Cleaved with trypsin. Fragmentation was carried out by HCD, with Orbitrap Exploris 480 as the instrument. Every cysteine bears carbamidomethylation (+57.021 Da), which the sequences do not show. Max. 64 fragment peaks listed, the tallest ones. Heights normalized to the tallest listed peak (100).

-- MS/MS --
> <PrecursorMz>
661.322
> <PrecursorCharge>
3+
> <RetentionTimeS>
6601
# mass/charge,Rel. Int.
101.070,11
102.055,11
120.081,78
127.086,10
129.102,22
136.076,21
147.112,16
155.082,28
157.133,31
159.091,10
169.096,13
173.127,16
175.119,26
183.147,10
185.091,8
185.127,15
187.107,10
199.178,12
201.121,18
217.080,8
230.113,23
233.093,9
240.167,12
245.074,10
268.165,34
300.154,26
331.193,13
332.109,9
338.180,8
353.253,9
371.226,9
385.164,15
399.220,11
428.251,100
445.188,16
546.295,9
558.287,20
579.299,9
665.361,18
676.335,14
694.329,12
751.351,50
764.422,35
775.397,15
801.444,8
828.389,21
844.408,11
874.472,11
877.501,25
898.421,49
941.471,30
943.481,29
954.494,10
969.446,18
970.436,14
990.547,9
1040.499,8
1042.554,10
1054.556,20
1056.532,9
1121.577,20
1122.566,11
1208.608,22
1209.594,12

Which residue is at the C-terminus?
Arginine, symbol R.

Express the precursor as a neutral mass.
(m/z − 1.00728) × 3 = 1980.944 Da.

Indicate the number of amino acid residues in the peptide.
19 amino acid residues.

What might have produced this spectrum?
TQVGTAPATDAAFGDFWAR, 90%; TQVGTAPATNAAFGDFWAR with an M+1 precursor, 5%

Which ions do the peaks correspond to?
  120.081 imm. F
  751.351 y6
  898.421 y7
  175.119 y1
  230.113 b2
  558.287 b6
  969.446 y8
  694.329 y5
  101.070 imm. Q
  159.091 imm. W
  579.299 y4
  1040.499 y9

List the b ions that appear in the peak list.
b2 and b6.

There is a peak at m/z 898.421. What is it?
What appears at m/z 898.421 is y7, namely the last 7 residues (FGDFWAR), charge 1+.

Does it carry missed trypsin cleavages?
It has none.

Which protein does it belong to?
Carboxymethyl cellulase (RL0236, Q1MMS7, Rhizobium johnstonii), residues 132 to 150; the same sequence is also encoded elsewhere (other genes: 12).